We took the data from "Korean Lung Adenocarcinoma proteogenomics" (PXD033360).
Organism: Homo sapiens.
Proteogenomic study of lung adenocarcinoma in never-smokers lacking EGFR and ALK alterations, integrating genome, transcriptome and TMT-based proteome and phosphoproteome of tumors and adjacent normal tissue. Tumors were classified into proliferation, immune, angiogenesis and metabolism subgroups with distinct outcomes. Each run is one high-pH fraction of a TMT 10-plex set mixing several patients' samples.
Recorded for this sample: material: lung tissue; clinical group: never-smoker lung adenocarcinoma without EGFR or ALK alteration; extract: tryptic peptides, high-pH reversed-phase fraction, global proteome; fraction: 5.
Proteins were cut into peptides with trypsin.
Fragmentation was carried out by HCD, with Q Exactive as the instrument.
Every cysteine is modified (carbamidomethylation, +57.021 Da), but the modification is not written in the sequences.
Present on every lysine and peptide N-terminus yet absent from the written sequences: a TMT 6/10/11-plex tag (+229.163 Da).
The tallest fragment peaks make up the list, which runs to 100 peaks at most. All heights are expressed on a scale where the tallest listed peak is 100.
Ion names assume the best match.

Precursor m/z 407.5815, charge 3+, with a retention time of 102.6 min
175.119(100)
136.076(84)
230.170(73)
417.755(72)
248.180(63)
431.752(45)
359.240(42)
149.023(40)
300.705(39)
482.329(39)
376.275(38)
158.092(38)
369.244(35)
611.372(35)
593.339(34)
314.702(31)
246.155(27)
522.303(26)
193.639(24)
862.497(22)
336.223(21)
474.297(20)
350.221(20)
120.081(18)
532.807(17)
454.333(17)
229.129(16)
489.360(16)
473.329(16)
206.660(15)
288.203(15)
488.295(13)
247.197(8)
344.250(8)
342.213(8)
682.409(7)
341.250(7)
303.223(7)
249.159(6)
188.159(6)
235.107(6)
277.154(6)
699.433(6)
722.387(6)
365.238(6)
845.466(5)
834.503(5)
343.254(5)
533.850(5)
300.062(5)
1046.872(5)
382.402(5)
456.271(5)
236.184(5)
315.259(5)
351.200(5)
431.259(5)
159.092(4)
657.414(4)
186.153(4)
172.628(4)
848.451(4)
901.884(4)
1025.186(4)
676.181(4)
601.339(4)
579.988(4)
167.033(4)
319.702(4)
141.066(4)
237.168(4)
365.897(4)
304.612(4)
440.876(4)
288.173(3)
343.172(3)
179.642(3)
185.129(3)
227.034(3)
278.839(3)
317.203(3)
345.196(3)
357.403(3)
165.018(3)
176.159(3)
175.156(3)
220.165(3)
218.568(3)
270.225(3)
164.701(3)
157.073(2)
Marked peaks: 175.119 is y1; 246.155 is y2; 359.240 is y3; 522.303 is y4; 593.339 is y5; 722.387 is y6; 193.639 is b1^2; 314.702 is b3^2; 699.433 is b4; 350.221 is b4^2; 862.497 is b5; 431.752 is b5^2; 488.295 is b6^2; 158.092 is y1-NH3; 229.129 is y2-NH3; 342.213 is y3-NH3; 482.329 is b2-NH3; 611.372 is b3-NH3; 682.409 is b4-NH3; 845.466 is b5-NH3; 834.503 is a5; 185.129 is internal LA; 235.107 is internal AY; 249.159 is internal YL-CO; 277.154 is internal YL; 136.076 is imm(Y); 230.170 is cleaved tag
Candidate sequences:
1. RLEAYLAR (0.99)
Modified residues: only the fixed ones | Chemical formula: C52[13C]4H94N15[15N]O14 | Monoisotopic mass: 1219.7240 Da | Mass error: -1.1 ppm | Protein match: Nestin (NES, P48681) | Order not shown by the fragments: none